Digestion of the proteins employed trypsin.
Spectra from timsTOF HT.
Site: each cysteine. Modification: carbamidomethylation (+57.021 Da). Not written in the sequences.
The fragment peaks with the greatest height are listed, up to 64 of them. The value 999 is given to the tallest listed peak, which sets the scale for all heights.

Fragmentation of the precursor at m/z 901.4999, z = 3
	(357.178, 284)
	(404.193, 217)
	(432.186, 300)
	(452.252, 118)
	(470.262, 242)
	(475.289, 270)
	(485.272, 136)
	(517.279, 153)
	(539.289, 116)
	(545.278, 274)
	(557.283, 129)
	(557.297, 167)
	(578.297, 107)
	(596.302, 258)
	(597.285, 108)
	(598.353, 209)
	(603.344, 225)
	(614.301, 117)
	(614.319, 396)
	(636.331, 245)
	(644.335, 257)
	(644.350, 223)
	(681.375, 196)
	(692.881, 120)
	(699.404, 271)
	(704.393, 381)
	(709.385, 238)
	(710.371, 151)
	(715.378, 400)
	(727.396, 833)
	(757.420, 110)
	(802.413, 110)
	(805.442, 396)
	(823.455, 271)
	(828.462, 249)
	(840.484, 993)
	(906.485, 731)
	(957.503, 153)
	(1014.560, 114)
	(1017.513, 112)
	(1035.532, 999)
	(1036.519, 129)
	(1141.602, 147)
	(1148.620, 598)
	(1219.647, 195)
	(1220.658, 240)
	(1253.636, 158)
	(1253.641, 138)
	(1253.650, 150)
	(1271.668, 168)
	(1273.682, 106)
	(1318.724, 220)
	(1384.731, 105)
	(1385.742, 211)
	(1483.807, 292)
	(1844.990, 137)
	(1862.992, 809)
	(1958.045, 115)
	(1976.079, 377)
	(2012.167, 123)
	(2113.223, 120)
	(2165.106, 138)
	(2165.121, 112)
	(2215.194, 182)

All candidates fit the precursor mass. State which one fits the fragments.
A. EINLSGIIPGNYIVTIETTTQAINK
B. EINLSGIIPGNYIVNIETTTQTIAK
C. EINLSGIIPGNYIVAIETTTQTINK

C. The b and y ions that match come to 13 for A, 13 for B and 20 for C.

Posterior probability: 0.99
Annotation:
* 1035.532 = y9
* 840.484 = b8
* 727.396 = b7
* 1862.992 = y17
* 906.485 = y8
* 1148.620 = y10
* 805.442 = y7
* 614.319 = b6
* 704.393 = y6
* 1976.079 = y18
* 432.186 = int(PGNY)
* 1483.807 = b14
* 357.178 = b3
* 823.455 = b8-NH3
* 699.404 = a7
* 475.289 = y4
* 596.302 = b6-H2O
* 470.262 = b4
* 1220.658 = y11 M+1
* 709.385 = b7-H2O
* 603.344 = y5
* 1318.724 = y12
* 1219.647 = y11
* 2215.194 = y21-H2O
* 1271.668 = b12
* 557.297 = b5
* 710.371 = b7-NH3
* 1253.650 = b12-H2O
* 1844.990 = y17-H2O
* 452.252 = b4-H2O
* 539.289 = b5-H2O
* 1958.045 = y18-H2O
* 1017.513 = y9-H2O
* 597.285 = b6-NH3
* 1384.731 = b13